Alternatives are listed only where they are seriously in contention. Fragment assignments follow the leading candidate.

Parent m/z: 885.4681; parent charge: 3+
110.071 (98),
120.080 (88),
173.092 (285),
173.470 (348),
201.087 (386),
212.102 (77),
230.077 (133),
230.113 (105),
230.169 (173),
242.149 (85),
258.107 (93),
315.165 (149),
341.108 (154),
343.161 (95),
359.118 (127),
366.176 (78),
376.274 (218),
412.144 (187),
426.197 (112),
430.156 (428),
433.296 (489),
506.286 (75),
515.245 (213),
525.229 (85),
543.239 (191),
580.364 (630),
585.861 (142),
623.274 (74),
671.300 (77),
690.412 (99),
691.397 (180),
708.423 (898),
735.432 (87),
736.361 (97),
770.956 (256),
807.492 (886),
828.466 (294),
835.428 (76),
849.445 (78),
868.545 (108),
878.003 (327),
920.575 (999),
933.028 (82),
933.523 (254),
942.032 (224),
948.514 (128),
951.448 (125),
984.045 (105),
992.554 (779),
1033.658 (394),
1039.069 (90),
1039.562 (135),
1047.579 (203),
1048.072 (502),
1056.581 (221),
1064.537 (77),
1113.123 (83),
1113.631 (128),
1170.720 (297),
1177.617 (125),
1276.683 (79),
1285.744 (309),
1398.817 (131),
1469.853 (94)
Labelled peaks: 110.071: immonium H, 120.080: immonium F, 173.092: a2, 201.087: b2, 230.077: internal GGD, 230.113: a3, 230.169: intact tag, 242.149: internal IQ, 258.107: b3, 343.161: internal QVD, 359.118: internal EGGD, 366.176: internal LDH, 376.274: y1, 412.144: b5-H2O, 430.156: b5, 433.296: y2, 515.245: a6, 525.229: b6-H2O, 543.239: b6, 580.364: y3, 585.861: y8²⁺, 671.300: b7, 690.412: y4-H2O, 691.397: y4-NH3, 708.423: y4, 735.432: y11²⁺, 770.956: y12²⁺, 807.492: y5, 828.466: y13²⁺, 878.003: y14²⁺, 920.575: y6, 933.028: y15-H2O²⁺, 933.523: y15-NH3²⁺, 942.032: y15²⁺, 984.045: y16-NH3²⁺, 992.554: y16²⁺, 1033.658: y7, 1047.579: y17-H2O²⁺, 1048.072: y17-NH3²⁺, 1056.581: y17²⁺, 1113.123: y18²⁺, 1113.631: y18²⁺ iso1, 1170.720: y8, 1285.744: y9, 1398.817: y10, 1469.853: y11
Leading candidate: AEGGDIQTQVDAALDHLLVQFGK[TMT6plex]
Assignment confidence: firm, 99%
Mods: a TMT 6/10/11-plex tag on K23
Elemental formula: C114[13C]4H189N30[15N]O38
Calculated monoisotopic mass: 2653.3914 Da
Intensity explained: 85%
Bonds covered: 20 of 22
Taxon: Chaetomium thermophilum
Measured neutral mass: 2653.382 Da
Residues the ladder does not order: A1-E2, G4-D5

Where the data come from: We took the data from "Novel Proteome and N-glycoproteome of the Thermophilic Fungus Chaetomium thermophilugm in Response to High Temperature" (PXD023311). The analysed material came from Thermochaetoides thermophila. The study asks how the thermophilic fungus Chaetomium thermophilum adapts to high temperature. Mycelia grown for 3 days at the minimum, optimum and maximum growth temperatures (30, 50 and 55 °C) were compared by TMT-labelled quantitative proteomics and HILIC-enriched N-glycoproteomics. The sample: strain: CGMCC 3.17990; material: mycelium; medium: CCM medium; time: 3 days growth; temperature: 30, 50 and 55 °C mixed in one TMT set; fraction: 1. Proteolysis: trypsin. Recorded with HCD fragmentation (instrument: Q Exactive Plus).